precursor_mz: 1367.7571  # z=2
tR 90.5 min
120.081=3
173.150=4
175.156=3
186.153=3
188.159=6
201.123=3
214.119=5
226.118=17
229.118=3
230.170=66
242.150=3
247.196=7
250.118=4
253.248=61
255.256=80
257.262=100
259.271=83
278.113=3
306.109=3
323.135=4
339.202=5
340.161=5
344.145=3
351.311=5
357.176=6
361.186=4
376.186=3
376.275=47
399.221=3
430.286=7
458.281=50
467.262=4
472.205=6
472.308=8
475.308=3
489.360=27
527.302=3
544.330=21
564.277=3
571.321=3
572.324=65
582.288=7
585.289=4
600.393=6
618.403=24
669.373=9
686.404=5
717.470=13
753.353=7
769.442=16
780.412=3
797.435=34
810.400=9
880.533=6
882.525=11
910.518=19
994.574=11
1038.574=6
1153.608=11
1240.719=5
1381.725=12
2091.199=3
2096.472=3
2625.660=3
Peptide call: [TMT6plex]-K[Succinyl]NPQLQDLDIFVNYVEIK[TMT6plex] (good)
Modifications: a TMT 6/10/11-plex tag on the N-terminus, succinylation on K1 and a TMT 6/10/11-plex tag on K18; Elemental formula: C120[13C]8H202N26[15N]2O37; Calculated monoisotopic mass: 2733.4995 Da; Bond coverage: 15 of 17; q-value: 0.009; Stretches of unproven order: L8-D9, F11-V12
Explained peaks: {"imm. F": 120.081, "whole tag": 230.170, "PQL internal": 339.202, "NPQ internal": 340.161, "DLD internal": 344.145, "LQD internal": 357.176, "FVN internal": 361.186, "DIF internal": 376.186, "y_1": 376.275, "a_1": 430.286, "b_1": 458.281, "PQLQ internal": 467.262, "QDLD internal": 472.205, "y_2": 489.360, "a_2": 544.330, "b_2": 572.324, "PQLQD internal": 582.288, "y_3-H2O": 600.393, "y_3": 618.403, "b_3": 669.373, "y_4": 717.470, "a_4": 769.442, "b_4-NH3": 780.412, "b_4": 797.435, "y_5": 880.533, "a_5": 882.525, "b_5": 910.518, "y_6": 994.574, "b_6": 1038.574, "b_7": 1153.608, "y_8": 1240.719, "b_9": 1381.725}

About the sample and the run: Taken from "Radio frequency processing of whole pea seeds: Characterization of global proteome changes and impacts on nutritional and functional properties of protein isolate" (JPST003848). The material is from Lathyrus oleraceus subsp. oleraceus. The sample: material: seed protein isolate. The enzyme used for digestion was trypsin. Spectra were acquired on Q Exactive.